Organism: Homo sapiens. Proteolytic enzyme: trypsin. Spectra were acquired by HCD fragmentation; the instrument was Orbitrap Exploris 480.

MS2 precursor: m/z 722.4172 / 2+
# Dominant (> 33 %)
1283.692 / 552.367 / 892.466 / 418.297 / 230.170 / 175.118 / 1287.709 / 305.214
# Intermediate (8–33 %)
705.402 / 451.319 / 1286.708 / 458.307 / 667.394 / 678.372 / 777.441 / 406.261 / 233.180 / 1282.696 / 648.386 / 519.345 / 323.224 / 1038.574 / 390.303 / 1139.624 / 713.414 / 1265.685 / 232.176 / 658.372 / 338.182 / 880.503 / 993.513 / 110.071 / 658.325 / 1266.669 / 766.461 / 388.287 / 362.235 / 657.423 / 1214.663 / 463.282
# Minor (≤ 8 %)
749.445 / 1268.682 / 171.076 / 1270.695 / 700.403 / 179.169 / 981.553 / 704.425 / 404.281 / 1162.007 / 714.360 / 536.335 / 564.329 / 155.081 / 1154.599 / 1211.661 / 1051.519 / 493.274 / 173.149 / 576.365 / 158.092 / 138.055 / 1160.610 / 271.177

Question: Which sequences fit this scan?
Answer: (+304.21)-TGTNVDTK(+304.21)
How sure: very strong

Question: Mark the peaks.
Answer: {"305.214": "intact tag", "406.261": "b1", "451.319": "y1", "463.282": "b2", "536.335": "a3", "552.367": "y2", "564.329": "b3", "667.394": "y3", "678.372": "b4", "713.414": "p-H2O^2", "749.445": "a5", "766.461": "y4", "777.441": "b5", "880.503": "y5", "892.466": "b6", "981.553": "y6", "993.513": "b7", "1038.574": "y7"}

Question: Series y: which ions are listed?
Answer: y1, y2, y3, y4, y5, y6 and y7.

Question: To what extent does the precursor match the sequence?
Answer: Theoretical m/z = 722.4186, thus error = -1.9 ppm.

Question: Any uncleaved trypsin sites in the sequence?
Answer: None.

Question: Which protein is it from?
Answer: Apolipoprotein B-100 (APOB, P04114), residues 1180 to 1187.